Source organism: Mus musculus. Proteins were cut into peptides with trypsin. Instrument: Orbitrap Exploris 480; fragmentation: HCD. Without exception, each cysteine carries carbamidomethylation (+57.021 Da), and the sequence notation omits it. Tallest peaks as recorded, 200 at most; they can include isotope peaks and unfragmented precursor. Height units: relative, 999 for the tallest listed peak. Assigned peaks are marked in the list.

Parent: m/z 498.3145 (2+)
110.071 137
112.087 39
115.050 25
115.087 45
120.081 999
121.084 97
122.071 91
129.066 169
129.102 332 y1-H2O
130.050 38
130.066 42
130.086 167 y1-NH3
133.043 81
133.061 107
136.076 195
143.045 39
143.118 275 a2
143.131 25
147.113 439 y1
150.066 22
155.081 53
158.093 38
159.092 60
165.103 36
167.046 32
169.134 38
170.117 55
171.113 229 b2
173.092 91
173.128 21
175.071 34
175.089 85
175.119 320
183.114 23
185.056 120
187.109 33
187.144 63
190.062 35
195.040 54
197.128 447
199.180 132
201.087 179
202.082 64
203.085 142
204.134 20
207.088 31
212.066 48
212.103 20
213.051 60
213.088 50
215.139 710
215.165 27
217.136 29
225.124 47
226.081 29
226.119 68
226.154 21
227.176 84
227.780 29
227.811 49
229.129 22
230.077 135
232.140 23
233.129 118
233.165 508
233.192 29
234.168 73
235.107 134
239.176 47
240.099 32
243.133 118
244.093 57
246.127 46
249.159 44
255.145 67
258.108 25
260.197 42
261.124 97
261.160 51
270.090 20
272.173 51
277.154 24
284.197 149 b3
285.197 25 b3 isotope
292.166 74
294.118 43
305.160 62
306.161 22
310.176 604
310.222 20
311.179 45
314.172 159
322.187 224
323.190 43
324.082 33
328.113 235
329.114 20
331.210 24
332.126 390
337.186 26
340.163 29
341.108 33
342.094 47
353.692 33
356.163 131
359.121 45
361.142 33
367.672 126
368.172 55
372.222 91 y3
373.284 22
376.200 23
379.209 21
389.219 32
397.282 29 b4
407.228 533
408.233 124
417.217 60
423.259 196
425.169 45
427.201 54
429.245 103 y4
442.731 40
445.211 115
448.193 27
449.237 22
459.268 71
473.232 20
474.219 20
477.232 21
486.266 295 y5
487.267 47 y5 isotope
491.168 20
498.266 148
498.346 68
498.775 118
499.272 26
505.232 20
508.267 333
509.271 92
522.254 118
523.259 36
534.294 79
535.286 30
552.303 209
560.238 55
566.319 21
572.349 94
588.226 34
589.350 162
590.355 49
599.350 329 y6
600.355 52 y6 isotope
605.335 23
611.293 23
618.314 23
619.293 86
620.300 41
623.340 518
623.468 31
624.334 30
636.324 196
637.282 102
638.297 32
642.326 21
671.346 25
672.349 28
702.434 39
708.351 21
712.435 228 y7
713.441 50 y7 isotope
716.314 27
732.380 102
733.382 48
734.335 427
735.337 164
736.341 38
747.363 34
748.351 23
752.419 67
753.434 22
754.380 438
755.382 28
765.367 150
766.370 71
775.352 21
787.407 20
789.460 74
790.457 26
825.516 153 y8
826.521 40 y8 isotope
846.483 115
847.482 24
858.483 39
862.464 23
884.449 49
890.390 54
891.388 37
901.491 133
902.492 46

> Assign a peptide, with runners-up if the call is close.
AVILIGGPQK [near certain, 99%]
Likely also present: EIMAEIYK (2+), giving 243.133 is b2; 310.176 is y2; 423.259 is y3; 445.211 is b4; 552.303 is y4; 623.340 is y5; 754.380 is y6